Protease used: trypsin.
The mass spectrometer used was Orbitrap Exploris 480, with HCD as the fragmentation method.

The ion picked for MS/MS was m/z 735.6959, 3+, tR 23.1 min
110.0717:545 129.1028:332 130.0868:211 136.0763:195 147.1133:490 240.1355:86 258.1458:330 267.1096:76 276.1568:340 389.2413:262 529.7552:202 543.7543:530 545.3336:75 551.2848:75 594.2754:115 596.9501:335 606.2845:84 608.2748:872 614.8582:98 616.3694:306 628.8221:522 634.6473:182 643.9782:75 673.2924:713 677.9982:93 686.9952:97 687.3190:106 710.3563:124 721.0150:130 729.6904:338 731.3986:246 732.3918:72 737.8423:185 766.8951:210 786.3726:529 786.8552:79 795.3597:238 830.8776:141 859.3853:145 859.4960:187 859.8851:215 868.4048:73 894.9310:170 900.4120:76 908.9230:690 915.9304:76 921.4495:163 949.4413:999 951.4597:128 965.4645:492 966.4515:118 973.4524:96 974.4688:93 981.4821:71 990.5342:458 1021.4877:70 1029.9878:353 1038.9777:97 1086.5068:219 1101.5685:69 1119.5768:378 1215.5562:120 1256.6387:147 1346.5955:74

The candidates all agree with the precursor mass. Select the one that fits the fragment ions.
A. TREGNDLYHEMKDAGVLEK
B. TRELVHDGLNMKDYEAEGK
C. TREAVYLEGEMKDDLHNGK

A.

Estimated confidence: high
Peaks accounted for:
ion	m/z
immonium H	110.0717
y1-H2O	129.1028
y1-NH3	130.0868
immonium Y	136.0763
y1	147.1133
y2-H2O	258.1458
int HE	267.1096
y2	276.1568
y3	389.2413
b9^2	543.7543
y5	545.3336
y10-H2O^2	551.2848
b10^2	608.2748
y6	616.3694
y11^2	628.8221
b6	673.2924
y12^2	710.3563
p-H2O^3	729.6904
y7	731.3986
b12^2	737.8423
y13^2	766.8951
b7	786.3726
b13^2	795.3597
b14^2	830.8776
b15^2	859.3853
y8	859.4960
b15^2 13C	859.8851
b16-NH3^2	900.4120
b16^2	908.9230
a8	921.4495
b8	949.4413
b17^2	965.4645
y17^2	974.4688
y9	990.5342
b18^2	1029.9878
b9	1086.5068
y10-H2O	1101.5685
y10	1119.5768
b10	1215.5562
y11	1256.6387
b11	1346.5955